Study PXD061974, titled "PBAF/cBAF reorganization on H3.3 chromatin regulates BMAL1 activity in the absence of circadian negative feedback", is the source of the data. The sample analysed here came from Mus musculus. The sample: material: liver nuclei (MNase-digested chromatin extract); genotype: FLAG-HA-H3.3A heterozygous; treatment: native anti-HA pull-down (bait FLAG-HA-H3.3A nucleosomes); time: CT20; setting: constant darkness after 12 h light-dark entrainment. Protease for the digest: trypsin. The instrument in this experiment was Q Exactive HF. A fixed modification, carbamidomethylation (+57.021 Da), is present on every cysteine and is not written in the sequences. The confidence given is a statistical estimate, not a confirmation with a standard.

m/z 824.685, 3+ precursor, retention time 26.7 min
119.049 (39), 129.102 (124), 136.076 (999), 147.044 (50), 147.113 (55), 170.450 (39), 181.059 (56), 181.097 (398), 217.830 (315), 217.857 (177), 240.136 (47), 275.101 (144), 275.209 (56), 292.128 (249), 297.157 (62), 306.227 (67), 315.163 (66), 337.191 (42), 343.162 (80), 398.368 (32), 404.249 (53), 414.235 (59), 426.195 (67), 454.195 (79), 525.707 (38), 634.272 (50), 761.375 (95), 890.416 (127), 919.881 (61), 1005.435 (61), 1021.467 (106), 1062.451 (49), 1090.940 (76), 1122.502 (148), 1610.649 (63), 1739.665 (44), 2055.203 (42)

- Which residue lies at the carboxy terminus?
  Lysine (K)

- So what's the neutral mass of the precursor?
  2471.033 Da, calculated as (m/z − 1.00728) × 3.

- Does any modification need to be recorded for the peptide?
  Nope.

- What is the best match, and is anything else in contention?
  1. YQGDGIVEDDEETMENNEEKK: 0.99

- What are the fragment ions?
  147.113 is y1; 275.209 is y2; 404.249 is y3; 761.375 is y6; 890.416 is y7; 1021.467 is y8; 1122.502 is y9; 1610.649 is y13; 1739.665 is y14; 919.881 is y15 2+; 1062.451 is y18 2+; 1090.940 is y19 2+; 292.128 is b2; 634.272 is b6; 129.102 is y1-H2O; 315.163 is y5-H2O 2+; 275.101 is b2-NH3; 343.162 is internal GDGI; 136.076 is imm(Y)

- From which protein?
  Bcl-2-associated transcription factor 1 (Bclaf1, Q8K019), residues 891 to 911.